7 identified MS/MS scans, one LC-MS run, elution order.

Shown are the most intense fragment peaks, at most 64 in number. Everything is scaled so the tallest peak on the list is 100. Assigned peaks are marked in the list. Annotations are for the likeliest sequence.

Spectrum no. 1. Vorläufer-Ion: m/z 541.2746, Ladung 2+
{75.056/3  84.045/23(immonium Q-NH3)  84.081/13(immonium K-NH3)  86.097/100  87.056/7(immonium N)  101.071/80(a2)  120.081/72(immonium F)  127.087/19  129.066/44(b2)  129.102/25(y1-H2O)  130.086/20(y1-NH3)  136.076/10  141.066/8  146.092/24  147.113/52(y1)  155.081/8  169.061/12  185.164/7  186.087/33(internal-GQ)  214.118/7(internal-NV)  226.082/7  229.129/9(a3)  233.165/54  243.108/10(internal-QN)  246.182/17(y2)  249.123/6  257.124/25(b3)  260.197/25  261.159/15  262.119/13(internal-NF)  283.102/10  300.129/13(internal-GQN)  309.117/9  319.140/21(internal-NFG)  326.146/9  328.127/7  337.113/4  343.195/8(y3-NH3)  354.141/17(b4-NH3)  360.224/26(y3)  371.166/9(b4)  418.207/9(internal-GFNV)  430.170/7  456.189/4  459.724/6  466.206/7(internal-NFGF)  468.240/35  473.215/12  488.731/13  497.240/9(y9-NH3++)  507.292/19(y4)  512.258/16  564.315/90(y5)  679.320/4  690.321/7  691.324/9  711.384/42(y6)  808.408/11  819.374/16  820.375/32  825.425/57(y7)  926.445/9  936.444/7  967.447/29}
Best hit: AGQNFGFNVK, very strong

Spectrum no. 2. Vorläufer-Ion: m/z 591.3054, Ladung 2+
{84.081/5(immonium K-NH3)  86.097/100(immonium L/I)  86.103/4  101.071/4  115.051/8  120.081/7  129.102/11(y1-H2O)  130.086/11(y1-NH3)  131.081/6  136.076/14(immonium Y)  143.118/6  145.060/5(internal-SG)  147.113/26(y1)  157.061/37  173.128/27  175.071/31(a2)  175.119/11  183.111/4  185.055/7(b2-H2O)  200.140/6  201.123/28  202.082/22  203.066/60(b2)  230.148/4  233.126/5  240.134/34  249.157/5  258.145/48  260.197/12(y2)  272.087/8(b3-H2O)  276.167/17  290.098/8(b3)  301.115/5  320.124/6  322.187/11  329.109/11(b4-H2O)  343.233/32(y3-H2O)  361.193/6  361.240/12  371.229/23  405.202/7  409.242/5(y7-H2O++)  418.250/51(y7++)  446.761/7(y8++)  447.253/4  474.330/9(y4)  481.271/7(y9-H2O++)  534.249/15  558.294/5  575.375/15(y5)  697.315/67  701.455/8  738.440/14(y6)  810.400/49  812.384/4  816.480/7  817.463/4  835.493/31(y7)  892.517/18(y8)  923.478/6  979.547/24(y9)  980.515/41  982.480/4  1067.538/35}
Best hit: SDSGPYTLTIK, very strong

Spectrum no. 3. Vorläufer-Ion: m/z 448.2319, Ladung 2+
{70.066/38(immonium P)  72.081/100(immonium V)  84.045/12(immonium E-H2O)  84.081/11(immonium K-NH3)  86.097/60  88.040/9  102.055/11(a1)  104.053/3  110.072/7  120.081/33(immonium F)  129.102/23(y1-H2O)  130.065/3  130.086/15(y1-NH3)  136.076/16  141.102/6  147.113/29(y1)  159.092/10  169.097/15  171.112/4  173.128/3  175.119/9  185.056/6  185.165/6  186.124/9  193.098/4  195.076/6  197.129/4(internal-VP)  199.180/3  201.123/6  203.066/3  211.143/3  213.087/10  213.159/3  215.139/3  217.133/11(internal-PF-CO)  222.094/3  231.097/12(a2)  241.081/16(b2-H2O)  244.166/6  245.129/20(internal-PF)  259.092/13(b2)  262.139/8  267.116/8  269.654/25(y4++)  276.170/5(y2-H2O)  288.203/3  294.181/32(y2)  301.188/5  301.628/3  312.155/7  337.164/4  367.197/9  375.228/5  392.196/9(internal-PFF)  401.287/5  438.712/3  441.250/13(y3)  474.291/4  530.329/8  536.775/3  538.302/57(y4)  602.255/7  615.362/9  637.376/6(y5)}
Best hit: EEVPFFK, very strong

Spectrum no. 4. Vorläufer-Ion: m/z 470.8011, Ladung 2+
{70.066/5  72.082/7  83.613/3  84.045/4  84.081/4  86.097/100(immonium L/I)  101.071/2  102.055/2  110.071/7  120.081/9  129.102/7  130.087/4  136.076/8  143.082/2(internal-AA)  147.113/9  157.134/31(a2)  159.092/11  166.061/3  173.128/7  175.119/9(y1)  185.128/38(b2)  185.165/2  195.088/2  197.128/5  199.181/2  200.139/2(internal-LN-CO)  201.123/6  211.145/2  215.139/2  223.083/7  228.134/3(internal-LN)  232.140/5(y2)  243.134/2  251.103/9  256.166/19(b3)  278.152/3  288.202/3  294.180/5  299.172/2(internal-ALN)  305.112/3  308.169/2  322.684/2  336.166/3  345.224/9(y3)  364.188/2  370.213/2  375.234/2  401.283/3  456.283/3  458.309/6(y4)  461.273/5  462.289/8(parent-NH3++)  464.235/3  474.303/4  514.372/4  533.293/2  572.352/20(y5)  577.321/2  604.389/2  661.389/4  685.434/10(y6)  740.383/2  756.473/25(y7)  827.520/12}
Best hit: IAALNILGR, very strong

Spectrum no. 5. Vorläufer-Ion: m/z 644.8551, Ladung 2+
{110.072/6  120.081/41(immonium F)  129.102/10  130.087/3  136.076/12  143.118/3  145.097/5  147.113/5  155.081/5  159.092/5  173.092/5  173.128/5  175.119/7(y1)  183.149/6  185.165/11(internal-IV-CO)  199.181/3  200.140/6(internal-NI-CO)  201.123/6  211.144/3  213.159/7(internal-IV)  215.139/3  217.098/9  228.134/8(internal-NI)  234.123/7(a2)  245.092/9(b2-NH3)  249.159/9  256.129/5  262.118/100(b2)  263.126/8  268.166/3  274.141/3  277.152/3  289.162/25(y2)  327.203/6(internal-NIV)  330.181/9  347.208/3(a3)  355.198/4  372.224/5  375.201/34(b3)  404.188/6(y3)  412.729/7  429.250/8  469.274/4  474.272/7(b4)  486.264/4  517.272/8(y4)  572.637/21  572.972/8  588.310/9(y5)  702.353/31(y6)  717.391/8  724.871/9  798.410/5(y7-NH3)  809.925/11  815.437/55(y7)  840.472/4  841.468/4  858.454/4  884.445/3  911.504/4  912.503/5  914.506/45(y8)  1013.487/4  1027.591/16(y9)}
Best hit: FNIVLNALDNR, very strong

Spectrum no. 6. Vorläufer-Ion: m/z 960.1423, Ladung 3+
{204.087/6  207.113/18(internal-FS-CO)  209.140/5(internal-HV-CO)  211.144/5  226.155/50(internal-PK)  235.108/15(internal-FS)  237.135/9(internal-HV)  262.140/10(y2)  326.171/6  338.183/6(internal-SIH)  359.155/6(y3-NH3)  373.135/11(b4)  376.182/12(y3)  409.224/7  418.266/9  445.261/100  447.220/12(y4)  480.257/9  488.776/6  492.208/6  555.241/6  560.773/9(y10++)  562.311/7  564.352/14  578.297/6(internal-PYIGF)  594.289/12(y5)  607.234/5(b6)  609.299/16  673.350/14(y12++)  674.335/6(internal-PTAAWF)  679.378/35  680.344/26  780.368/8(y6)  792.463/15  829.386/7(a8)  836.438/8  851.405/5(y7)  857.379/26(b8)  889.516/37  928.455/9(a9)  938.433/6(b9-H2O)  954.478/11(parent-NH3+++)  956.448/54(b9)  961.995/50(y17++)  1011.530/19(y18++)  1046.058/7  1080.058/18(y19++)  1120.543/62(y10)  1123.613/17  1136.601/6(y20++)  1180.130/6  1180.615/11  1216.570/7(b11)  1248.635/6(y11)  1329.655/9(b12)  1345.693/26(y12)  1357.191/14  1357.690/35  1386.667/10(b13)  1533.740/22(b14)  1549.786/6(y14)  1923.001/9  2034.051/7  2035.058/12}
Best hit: AGEDFSIHVPYIGFPKPTAAWFANDK, very strong

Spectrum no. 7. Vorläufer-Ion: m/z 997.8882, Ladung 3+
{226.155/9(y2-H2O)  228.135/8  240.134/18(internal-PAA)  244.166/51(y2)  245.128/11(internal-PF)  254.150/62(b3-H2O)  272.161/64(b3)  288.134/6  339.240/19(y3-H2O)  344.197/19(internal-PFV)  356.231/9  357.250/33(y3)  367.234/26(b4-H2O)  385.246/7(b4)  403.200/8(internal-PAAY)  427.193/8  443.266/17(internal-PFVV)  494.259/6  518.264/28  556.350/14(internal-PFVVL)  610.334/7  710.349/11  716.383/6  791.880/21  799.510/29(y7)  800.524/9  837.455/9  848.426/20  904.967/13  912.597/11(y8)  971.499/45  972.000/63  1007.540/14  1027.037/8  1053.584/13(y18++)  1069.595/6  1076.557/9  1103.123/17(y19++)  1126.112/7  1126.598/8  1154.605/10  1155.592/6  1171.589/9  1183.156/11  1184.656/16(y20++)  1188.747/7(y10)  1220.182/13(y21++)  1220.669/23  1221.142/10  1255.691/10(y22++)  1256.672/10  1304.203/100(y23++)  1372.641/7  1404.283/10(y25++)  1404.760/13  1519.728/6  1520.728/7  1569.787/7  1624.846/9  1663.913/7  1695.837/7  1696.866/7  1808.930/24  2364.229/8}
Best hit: LASLPAAYVSERPFATEYILPFVVLPK, very strong

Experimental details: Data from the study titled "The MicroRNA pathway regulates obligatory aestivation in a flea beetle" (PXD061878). Sample from Psylliodes chrysocephalus. Experimental condition: material: whole body, adult females (pool of 4). The digest was prepared with trypsin. Spectra were acquired by HCD fragmentation; the instrument was Q Exactive.